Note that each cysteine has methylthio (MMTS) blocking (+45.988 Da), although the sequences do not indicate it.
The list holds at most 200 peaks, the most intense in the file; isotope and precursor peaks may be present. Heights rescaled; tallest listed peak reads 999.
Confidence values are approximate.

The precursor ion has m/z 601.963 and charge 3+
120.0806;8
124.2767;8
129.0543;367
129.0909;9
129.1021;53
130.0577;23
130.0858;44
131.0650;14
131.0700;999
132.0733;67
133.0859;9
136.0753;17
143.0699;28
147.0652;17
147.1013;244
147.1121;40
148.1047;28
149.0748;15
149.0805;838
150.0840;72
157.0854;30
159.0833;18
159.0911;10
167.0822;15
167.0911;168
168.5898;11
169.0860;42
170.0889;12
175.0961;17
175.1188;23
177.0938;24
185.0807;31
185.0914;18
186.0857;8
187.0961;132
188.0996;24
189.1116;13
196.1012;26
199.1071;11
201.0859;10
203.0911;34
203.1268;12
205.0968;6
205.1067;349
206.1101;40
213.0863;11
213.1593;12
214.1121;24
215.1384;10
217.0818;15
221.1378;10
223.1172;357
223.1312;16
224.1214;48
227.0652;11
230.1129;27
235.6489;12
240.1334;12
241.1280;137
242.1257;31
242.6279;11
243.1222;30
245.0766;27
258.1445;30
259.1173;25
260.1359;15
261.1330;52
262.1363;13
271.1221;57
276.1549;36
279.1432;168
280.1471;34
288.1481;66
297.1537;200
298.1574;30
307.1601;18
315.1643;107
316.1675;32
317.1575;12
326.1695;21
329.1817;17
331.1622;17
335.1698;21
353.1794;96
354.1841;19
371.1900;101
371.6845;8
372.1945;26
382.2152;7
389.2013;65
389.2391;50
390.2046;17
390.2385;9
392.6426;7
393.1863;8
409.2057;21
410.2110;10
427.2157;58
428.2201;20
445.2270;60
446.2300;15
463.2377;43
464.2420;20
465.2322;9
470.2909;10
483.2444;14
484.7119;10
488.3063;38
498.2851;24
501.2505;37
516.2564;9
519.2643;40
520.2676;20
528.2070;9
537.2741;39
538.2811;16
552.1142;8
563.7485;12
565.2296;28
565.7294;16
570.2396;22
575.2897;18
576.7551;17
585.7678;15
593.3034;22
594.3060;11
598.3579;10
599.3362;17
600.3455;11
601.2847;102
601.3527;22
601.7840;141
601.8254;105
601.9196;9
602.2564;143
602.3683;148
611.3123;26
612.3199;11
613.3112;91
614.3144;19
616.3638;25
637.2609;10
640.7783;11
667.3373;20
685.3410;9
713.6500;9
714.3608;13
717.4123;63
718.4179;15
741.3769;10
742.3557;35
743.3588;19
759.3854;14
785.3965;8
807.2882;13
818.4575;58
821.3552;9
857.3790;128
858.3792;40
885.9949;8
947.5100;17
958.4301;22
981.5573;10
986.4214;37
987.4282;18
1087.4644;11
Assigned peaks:
* 147.1121 = y1+ +K
* 276.1549 = y2+ +E
* 389.2391 = y3+ +L
* 488.3063 = y4+ +V
* 616.3638 = y5+ +Q
* 717.4123 = y6+ +T
* 818.4575 = y7+ +T
* 947.5100 = y8+ +E
* 288.1481 = b2+ +MR
* 498.2851 = b4+ +PL
* 613.3112 = b5+ +D
* 307.1601 = b5++
* 742.3557 = b6+ +E
* 371.6845 = b6++
* 857.3790 = b7+ +D
* 986.4214 = b8+ +E
* 1087.4644 = b9+ +T
* 129.1021 = y1-H2O+
* 130.0858 = y1-NH3+
* 258.1445 = y2-H2O+
* 470.2909 = y4-H2O+
* 235.6489 = y4-H2O++
* 598.3579 = y5-H2O+
* 599.3362 = y5-NH3+
* 271.1221 = b2-NH3+
* 484.7119 = b8-H2O++
* 714.3608 = a6+
* 958.4301 = a8+
* 390.2385 = y3+ iso1
* 614.3144 = b5+ iso1
* 718.4179 = y6+ iso1
* 743.3588 = b6+ iso1
* 858.3792 = b7+ iso1
* 987.4282 = b8+ iso1
Candidates:
1. MRPLDEDETTQVLEK, probability 90%
Monoisotopic mass: 1802.8720 Da
Matched intensity: 14%
Bond coverage: 12 of 14
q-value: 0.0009
Source protein: PUA domain-containing protein (AXG93_3296s1090, A0A176WJH3)
Location: 1-15
Species: Marchantia polymorpha
Neutral mass: 1802.867 Da
Stretches of unproven order: M1-R2, P3-L4

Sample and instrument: Organism(s): Marchantia polymorpha. The proteins had been digested by trypsin. Measured on Orbitrap Exploris 480 (HCD).